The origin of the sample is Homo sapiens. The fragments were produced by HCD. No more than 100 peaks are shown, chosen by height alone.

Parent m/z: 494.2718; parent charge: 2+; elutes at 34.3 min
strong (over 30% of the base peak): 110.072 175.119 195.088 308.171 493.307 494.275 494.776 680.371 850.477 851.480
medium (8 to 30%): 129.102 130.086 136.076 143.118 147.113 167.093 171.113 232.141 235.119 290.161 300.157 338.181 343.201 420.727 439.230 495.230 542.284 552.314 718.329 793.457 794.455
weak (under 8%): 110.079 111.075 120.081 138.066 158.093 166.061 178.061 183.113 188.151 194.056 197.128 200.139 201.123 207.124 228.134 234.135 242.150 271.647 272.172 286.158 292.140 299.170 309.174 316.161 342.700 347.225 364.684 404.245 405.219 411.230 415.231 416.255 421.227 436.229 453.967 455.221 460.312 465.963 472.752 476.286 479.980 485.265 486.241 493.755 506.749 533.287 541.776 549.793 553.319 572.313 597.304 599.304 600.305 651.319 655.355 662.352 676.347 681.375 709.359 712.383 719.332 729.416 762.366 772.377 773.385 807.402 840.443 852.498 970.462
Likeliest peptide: HGLQITYR, 99%
Calculated mass: 986.5298 Da
Bond coverage: 7 of 7
Measured neutral mass: 986.529 Da
Fragment matches: 175.119 y1, 338.181 y2, 439.230 y3, 552.314 y4, 680.371 y5, 793.457 y6, 850.477 y7, 195.088 b2, 308.171 b3, 436.229 b4, 158.093 y1-17, 290.161 b3-18, 167.093 a2, 485.265 prec-18(2+), 494.275 prec(2+), 143.118 internal GL-28, 171.113 internal GL, 242.150 internal LQ, 299.170 internal GLQ, 110.072 imm H, 136.076 imm Y, 111.075 imm H 13C, 309.174 b3 13C, 494.776 prec(2+) 13C, 553.319 y4 13C, 681.375 y5 13C, 794.455 y6 13C, 851.480 y7 13C